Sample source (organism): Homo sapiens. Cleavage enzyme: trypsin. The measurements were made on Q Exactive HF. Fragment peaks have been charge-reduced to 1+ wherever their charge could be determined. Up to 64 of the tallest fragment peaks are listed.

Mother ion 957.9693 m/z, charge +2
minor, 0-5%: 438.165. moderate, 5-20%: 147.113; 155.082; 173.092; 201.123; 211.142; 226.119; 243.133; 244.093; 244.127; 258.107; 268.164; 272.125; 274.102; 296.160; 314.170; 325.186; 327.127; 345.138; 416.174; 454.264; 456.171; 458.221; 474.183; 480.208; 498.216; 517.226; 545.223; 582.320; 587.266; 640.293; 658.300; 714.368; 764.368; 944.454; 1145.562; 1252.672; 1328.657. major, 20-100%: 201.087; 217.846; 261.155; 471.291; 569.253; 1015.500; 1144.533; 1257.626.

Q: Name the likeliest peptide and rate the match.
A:
- EAISDAALEATENEPLNK (99%)

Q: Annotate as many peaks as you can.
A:
- y1, 147.113
- y2, 261.155
- y4, 471.291
- y6, 714.368
- y8, 944.454
- y9, 1015.500
- y10, 1144.533
- y11, 1257.626
- y12, 1328.657
- b2, 201.087
- b3, 314.170
- b6, 587.266
- b7, 658.300
- y2-NH3, 244.127
- y4-NH3, 454.264
- y5-H2O, 582.320
- b3-H2O, 296.160
- b5-H2O, 498.216
- b6-H2O, 569.253
- b7-H2O, 640.293
- a2, 173.092
- internal IS, 201.123
- internal PL, 211.142
- internal LE, 243.133
- internal EN, 244.093
- internal DAA, 258.107
- internal SDA, 274.102
- internal PLN, 325.186
- internal TEN-H2O, 327.127
- internal TEN, 345.138
- internal ATEN, 416.174
- internal TENE, 474.183

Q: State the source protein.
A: Zinc finger protein 638 (ZNF638, Q14966), residues 882 to 899.

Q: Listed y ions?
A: y1, y2, y4, y6, y8, y9, y10, y11 and y12.

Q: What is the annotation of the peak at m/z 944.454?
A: The peak at m/z 944.454 comes from y8, that is, the last 8 residues (TENEPLNK), charge 1+.

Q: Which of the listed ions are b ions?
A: b2, b3, b6 and b7.